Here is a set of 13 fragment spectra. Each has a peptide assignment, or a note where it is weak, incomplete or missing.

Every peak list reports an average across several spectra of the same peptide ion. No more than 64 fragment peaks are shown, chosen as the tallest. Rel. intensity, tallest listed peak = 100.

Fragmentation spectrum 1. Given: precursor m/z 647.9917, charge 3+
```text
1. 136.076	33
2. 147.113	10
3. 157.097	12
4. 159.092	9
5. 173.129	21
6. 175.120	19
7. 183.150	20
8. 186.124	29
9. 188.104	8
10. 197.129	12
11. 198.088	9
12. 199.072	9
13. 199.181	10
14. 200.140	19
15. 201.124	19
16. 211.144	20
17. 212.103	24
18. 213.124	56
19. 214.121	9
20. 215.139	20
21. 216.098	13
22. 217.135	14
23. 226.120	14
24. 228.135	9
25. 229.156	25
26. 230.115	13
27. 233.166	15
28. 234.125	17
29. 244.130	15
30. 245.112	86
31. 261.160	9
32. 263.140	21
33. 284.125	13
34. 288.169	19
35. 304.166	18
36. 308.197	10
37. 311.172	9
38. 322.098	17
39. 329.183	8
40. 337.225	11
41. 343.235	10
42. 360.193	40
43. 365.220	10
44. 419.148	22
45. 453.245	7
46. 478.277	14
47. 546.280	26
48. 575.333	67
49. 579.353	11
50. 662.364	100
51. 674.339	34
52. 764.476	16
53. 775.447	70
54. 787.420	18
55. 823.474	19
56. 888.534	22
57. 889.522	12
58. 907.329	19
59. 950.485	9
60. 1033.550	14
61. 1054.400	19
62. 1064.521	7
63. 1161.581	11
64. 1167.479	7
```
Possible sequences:
* NTIAFFSPNYLQGWQR - 0.98
Residues whose order the peaks leave open: N1-T2, A4-S7, G13-Q15
What each peak is: 674.339 (y5), 136.076 (immonium Y), 546.280 (y4), 175.120 (y1), 787.420 (y6), 216.098 (b2), 1161.581 (y9), 199.072 (b2-NH3), 950.485 (y7), 159.092 (immonium W), 311.172 (b3-H2O), 198.088 (b2-H2O), 188.104 (a2), 329.183 (b3), 1064.521 (y8)

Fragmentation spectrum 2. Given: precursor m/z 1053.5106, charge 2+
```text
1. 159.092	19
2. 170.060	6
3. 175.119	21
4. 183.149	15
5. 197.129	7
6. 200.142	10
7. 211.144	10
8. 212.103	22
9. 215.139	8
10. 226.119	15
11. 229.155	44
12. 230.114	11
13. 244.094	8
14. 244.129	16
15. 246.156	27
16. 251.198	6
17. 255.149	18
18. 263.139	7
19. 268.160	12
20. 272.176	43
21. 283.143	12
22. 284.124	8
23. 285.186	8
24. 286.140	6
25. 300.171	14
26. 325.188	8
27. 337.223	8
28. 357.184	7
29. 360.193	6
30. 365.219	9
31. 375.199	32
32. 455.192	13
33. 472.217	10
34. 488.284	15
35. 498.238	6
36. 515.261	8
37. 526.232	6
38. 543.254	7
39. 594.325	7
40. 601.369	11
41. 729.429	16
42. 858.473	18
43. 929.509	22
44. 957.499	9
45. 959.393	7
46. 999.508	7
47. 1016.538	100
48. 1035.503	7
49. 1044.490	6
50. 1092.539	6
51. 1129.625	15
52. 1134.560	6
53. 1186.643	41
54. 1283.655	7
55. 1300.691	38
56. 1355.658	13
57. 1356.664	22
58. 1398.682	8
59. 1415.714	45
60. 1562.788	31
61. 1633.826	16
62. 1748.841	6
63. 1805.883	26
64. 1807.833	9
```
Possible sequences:
* WLGDAF[+0.9840]DNGISAEQLIEAR - 0.99
Residues whose order the peaks leave open: W1-L2, G3-D4
What each peak is: 1016.538 (y9), 1415.714 (y13), 272.176 (a2), 1186.643 (y11), 1300.691 (y12), 375.199 (y3), 246.156 (y2), 929.509 (y8), 175.119 (y1), 159.092 (immonium W), 858.473 (y7), 729.429 (y6), 488.284 (y4), 1129.625 (y10), 300.171 (b2), 601.369 (y5), 472.217 (b4), 515.261 (a5), 244.094 (int GDA), 1398.682 (y13-NH3), 357.184 (y3-H2O), 1283.655 (y12-NH3), 959.393 (b9-H2O), 543.254 (b5), 999.508 (y9-NH3), 286.140 (int LGD)

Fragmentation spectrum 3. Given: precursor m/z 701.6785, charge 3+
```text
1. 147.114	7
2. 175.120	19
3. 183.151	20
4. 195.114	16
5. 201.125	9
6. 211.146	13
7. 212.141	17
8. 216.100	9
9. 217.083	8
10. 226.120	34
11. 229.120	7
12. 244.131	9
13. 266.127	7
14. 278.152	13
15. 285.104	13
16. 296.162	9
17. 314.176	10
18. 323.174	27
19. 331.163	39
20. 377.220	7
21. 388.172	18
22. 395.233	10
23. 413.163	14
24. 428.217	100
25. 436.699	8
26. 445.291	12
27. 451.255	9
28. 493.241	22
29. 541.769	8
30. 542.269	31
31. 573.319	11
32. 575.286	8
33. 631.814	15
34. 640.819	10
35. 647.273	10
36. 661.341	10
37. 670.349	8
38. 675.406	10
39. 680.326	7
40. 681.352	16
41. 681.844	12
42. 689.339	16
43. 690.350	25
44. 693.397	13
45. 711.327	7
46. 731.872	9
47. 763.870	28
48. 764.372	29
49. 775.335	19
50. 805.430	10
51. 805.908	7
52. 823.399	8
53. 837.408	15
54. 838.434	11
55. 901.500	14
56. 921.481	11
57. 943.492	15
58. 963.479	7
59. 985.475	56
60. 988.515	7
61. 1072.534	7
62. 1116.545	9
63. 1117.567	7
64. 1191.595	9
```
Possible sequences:
* ATIDGLENMNS[+56.0262]PEMVAAKR - 0.90
Residues whose order the peaks leave open: A1-G5, L6-S11, P12-E13, M14-V15, A16-K18
What each peak is: 175.120 (y1), 901.500 (y8), 445.291 (y4), 675.406 (y6), 451.255 (y8(2+)), 823.399 (y14(2+))

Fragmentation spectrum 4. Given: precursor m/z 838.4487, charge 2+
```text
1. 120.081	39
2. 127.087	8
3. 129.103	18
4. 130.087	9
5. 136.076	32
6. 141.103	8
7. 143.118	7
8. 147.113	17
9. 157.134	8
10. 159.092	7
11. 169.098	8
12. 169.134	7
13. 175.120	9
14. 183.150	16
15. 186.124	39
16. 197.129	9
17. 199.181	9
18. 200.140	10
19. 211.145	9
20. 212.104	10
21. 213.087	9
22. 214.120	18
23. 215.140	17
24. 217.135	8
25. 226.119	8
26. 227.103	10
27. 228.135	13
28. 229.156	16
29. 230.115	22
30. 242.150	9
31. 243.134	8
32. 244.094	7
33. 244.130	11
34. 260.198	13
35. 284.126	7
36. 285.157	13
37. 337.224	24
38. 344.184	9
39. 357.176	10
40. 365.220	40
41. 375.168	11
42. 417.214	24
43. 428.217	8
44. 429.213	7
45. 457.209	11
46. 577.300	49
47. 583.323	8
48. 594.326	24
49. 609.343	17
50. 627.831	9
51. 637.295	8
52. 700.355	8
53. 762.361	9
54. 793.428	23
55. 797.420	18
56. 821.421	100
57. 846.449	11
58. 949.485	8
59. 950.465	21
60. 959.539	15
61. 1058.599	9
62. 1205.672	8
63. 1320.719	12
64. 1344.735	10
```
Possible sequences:
* [+43.0058]-ALQDFVIDKIDDLK - 0.99
Residues whose order the peaks leave open: A1-L2, D8-D12
What each peak is: 120.081 (immonium F), 594.326 (y10-H2O(2+)), 129.103 (y1-H2O), 147.113 (y1), 959.539 (y8), 228.135 (b2), 260.198 (y2), 1320.719 (y11), 846.449 (y7), 200.140 (a2), 1058.599 (y9), 130.087 (y1-NH3), 1205.672 (y10)

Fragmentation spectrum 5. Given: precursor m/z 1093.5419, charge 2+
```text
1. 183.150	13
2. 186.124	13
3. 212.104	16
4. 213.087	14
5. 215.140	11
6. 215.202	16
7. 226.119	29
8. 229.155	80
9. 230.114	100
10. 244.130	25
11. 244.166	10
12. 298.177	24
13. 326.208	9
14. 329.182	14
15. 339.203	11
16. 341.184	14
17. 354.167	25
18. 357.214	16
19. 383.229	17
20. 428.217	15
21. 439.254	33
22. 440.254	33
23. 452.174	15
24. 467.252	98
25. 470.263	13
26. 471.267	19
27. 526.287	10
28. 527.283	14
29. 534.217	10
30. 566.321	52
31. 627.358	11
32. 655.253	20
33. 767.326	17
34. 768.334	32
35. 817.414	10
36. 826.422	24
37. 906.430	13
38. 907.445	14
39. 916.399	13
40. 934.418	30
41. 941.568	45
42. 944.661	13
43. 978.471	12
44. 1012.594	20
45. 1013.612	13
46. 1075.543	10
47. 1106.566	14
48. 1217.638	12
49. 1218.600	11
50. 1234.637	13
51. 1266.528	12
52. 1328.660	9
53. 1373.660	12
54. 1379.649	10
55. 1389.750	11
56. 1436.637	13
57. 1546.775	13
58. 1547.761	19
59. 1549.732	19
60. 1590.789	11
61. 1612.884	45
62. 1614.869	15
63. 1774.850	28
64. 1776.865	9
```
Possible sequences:
* SPLLPQ[+0.9840]LGLGADYTYSNGYR - 0.90
Residues whose order the peaks leave open: S1-L3, L4-Q6, G10-Y15, S16-R20
What each peak is: 1774.850 (b17-NH3), 298.177 (b3), 1549.732 (y14), 1436.637 (y13), 1266.528 (y11), 1590.789 (b15), 1379.649 (y12)

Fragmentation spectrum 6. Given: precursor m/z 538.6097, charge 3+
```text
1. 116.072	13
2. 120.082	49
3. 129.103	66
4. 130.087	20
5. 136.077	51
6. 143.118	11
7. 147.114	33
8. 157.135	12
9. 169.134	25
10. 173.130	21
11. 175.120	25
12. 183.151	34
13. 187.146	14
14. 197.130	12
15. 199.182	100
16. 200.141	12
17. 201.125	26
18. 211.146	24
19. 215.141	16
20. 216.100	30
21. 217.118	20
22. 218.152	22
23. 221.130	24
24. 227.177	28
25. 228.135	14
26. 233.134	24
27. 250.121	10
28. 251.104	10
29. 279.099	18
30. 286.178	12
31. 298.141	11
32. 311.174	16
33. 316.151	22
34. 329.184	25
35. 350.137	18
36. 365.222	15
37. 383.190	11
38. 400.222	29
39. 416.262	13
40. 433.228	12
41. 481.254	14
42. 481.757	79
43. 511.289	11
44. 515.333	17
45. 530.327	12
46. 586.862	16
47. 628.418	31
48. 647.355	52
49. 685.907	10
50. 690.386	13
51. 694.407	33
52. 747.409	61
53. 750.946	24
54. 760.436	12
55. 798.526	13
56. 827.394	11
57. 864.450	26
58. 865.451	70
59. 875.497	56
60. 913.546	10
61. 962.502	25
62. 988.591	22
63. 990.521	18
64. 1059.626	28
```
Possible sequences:
* M[+15.9949]IYSIGAFRPEWK - 0.60
What each peak is: 129.103 (y1-H2O), 136.077 (immonium Y), 120.082 (immonium F), 147.114 (y1), 233.134 (a2), 130.087 (y1-NH3), 990.521 (y8), 197.130 (b2-CH4SO)

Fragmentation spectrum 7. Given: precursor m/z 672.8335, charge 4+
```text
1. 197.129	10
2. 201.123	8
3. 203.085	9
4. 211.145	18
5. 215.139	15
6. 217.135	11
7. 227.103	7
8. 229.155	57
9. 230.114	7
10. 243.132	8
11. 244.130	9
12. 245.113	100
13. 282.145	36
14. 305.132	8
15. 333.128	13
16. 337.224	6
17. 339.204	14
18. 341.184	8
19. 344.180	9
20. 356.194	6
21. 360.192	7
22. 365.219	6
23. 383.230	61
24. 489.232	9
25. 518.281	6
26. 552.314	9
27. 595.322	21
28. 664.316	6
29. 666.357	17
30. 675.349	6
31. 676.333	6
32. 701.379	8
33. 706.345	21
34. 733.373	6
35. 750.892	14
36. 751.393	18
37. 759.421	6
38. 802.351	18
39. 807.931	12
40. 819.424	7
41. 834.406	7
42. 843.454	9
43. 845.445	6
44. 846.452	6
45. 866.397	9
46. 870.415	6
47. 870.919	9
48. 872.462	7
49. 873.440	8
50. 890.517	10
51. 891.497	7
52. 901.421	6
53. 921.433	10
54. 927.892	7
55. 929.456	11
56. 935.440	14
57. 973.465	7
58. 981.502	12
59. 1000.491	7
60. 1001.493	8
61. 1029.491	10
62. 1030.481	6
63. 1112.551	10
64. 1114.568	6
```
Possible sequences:
* RMGQAEEVAGLASYLMSDIAGYVTR - 0.90
Residues whose order the peaks leave open: R1-E7, A9-G10, L11-L15, S17-I19, G21-R25
What each peak is: 595.322 (y5), 802.351 (b7), 666.357 (y6), 981.502 (y9), 1112.551 (y10), 1029.491 (b10), 1001.493 (a10), 901.421 (b8), 1030.481 (b10 isotope)

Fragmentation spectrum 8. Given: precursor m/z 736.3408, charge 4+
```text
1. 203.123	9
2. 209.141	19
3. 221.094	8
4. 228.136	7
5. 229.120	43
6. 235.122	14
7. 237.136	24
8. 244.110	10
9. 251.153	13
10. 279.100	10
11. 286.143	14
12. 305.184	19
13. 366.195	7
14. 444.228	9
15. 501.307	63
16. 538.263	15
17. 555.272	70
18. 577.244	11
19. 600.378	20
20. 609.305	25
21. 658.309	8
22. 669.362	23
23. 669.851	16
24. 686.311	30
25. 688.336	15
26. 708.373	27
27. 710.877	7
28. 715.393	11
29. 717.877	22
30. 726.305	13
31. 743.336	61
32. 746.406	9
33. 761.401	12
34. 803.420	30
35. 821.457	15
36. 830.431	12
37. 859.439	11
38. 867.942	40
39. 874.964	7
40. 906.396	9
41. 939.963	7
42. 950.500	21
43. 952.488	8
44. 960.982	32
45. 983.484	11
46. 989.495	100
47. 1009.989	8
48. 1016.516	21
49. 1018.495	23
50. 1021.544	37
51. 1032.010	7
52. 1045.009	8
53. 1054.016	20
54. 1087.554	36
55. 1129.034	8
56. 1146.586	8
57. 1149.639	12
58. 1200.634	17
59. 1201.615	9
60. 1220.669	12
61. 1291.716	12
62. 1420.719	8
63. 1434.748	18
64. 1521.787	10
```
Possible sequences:
* HVFNGMGYDGDN[+0.9840]ISPHLAWDDVPVGTK - 0.98
Residues whose order the peaks leave open: H1-V2, F3-G5, D9-I13, P23-V24, G25-K27
What each peak is: 555.272 (b5), 501.307 (y5), 743.336 (b7), 229.120 (int N[+0.9840]I), 1087.554 (y10), 686.311 (b6), 237.136 (b2), 669.362 (y12(2+)), 717.877 (y13(2+)), 1016.516 (y9), 600.378 (y6), 209.141 (a2), 305.184 (y3), 1434.748 (y13), 1200.634 (y11), 235.122 (int PH), 726.305 (b7-NH3), 251.153 (y5(2+)), 830.431 (y8), 761.401 (y14(2+)), 715.393 (y7), 1521.787 (y14), 279.100 (int YD), 906.396 (b8), 221.094 (int GY), 1129.034 (y21(2+)), 1009.989 (y19-H2O(2+)), 658.309 (a6), 366.195 (b3-H2O)

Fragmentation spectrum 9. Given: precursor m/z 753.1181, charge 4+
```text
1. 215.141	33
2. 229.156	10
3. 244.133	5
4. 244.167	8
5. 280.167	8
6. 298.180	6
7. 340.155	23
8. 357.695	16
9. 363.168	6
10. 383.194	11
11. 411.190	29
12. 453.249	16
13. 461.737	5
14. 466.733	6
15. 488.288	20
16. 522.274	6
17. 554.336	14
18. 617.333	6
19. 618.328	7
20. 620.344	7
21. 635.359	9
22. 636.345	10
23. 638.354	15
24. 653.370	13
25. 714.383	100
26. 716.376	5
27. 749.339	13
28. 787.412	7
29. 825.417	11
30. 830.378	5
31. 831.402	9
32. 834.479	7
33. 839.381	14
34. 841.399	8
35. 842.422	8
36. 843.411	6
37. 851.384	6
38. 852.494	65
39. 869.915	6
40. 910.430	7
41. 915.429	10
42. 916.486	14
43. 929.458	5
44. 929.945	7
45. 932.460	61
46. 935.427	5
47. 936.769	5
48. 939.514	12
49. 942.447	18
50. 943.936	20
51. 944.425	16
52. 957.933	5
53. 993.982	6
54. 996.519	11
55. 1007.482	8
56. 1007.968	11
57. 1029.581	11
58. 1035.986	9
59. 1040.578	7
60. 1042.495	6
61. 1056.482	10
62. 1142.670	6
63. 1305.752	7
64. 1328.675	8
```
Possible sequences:
* AIPTVYLFQNGQPVDGFQGPQPEEAIR with a potassium ion in place of a proton (+37.956 Da); the site is not settled - 0.90
What each peak is: 714.383 (y6), 488.288 (y4), 357.695 (y6(2+)), 839.381 (y15(2+)), 939.514 (y8), 996.519 (y9), 825.417 (y7-NH3), 1328.675 (y12), 280.167 (int PTV-H2O), 298.180 (int PTV), 617.333 (y5), 830.378 (y15-H2O(2+)), 461.737 (y8-NH3(2+))

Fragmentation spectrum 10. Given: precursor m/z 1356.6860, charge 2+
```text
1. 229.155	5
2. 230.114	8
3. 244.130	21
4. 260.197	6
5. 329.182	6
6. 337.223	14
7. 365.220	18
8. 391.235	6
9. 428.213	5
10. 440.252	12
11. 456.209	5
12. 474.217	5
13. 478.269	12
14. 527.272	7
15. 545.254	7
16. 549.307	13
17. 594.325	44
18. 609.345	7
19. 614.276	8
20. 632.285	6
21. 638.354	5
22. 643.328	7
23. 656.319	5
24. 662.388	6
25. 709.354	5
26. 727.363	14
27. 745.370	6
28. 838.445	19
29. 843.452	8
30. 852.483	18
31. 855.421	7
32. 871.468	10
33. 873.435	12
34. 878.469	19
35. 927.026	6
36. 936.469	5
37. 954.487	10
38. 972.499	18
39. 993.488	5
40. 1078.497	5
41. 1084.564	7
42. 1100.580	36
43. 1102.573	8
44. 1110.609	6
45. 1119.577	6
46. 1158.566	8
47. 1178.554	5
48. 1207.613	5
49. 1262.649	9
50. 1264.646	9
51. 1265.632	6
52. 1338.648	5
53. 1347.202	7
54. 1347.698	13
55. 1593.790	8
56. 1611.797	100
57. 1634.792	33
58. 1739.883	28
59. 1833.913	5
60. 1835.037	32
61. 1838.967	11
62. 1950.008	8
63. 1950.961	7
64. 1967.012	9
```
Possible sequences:
* STGVEASIQ[+0.9840]VKPSYGLTDSEIASMIK - 0.99
Residues whose order the peaks leave open: S1-T2, G3-E5, P12-S13, L16-T17, S19-E20, I25-K26
What each peak is: 1611.797 (y15), 1739.883 (y16), 878.469 (y8), 727.363 (b8-H2O), 1347.698 (parent-H2O(2+)), 549.307 (y5), 478.269 (y4), 1838.967 (y17), 1262.649 (y24(2+)), 1264.646 (y12), 1950.008 (y18-H2O), 614.276 (b7-H2O), 1593.790 (y15-H2O), 545.254 (b6), 1950.961 (y18-NH3), 643.328 (b13(2+)), 1084.564 (y20(2+)), 632.285 (b7), 260.197 (y2), 391.235 (y3), 662.388 (y6), 1265.632 (y12 isotope), 745.370 (b8), 456.209 (b5-H2O), 1207.613 (y11), 993.488 (y9), 474.217 (b5)

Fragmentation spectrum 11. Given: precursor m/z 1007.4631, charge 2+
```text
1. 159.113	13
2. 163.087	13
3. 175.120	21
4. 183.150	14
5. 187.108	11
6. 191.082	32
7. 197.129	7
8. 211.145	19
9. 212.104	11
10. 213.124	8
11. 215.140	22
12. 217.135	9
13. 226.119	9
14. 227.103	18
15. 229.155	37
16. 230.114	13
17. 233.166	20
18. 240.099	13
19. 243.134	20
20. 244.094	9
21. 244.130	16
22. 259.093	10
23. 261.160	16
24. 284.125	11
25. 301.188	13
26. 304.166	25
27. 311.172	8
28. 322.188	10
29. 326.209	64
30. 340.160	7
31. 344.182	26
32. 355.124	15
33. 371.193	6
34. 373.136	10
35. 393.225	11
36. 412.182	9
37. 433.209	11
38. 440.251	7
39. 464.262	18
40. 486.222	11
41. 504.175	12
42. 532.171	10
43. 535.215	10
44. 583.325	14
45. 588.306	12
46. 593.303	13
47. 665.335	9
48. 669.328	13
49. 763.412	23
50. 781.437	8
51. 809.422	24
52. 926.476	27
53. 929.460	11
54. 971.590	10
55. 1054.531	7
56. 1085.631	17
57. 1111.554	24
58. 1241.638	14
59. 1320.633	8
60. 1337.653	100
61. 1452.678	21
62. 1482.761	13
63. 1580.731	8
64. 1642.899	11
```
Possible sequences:
* FIE[+43.9898]QDPEGQYGLEAAFR - 0.99
Residues whose order the peaks leave open: F1-I2, P6-E7, G11-L12
What each peak is: 1337.653 (y12), 926.476 (y8), 1111.554 (y10), 763.412 (y7), 175.120 (y1), 1452.678 (y13), 233.166 (a2), 464.262 (y4), 261.160 (b2), 669.328 (y12(2+)), 593.303 (y5), 284.125 (int PEG), 393.225 (y3), 322.188 (y2), 412.182 (int PEGQ), 1580.731 (y14), 1320.633 (y12-NH3), 1054.531 (y9), 371.193 (int GLEA)

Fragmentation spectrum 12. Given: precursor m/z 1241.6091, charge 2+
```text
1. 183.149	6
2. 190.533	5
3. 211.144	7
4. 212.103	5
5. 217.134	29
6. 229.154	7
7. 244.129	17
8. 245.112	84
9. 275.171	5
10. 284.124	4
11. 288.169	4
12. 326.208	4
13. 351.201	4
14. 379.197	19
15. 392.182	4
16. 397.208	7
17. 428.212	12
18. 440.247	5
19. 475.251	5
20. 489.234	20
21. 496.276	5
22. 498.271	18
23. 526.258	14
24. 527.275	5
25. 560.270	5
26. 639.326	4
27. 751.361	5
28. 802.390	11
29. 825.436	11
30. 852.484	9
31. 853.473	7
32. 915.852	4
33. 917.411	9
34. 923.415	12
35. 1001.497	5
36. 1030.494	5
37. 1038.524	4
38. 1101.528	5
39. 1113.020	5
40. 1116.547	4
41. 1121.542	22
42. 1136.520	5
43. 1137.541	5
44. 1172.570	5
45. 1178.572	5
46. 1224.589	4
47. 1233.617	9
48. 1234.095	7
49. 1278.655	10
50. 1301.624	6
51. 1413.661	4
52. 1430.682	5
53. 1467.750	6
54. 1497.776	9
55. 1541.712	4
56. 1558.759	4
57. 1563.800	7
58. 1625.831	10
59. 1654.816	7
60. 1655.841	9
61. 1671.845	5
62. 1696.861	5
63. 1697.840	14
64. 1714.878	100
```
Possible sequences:
* AGLPNSSNALQQWNHLFEAEGAK - 0.60
What each peak is: 1301.624 (y11), 751.361 (y7), 275.171 (y3), 1001.497 (y9), 475.251 (y5)

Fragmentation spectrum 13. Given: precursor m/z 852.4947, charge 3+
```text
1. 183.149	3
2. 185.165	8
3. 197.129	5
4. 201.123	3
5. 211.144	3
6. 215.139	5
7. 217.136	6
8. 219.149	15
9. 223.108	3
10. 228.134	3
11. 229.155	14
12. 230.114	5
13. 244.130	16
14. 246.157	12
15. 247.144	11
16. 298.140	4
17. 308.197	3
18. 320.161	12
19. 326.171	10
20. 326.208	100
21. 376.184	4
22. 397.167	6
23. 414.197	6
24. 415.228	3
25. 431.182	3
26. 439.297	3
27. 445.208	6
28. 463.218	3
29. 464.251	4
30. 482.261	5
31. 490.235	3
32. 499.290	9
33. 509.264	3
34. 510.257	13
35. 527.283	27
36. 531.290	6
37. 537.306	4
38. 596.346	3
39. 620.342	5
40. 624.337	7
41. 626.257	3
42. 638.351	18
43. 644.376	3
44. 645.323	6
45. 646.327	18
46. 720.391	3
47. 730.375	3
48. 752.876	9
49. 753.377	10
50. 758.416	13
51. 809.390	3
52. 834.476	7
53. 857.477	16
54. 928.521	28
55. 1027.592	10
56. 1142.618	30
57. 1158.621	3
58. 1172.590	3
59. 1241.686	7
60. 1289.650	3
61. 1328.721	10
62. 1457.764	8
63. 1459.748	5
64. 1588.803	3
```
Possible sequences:
* ELATAK[+238.2297]FVESVDVAVNLGIDAR - 0.99
Residues whose order the peaks leave open: E1-V8, G18-D20, A21-R22
What each peak is: 1142.618 (y11), 928.521 (y9), 857.477 (y8), 244.130 (int ATA), 758.416 (y7), 246.157 (y2), 1027.592 (y10), 1328.721 (y13), 1457.764 (y14), 1241.686 (y12), 531.290 (y5), 215.139 (a2), 376.184 (int FVE), 644.376 (y6), 463.218 (int FVES), 431.182 (int ESVD)

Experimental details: Origin (species): Escherichia coli. Spectra were acquired by HCD fragmentation.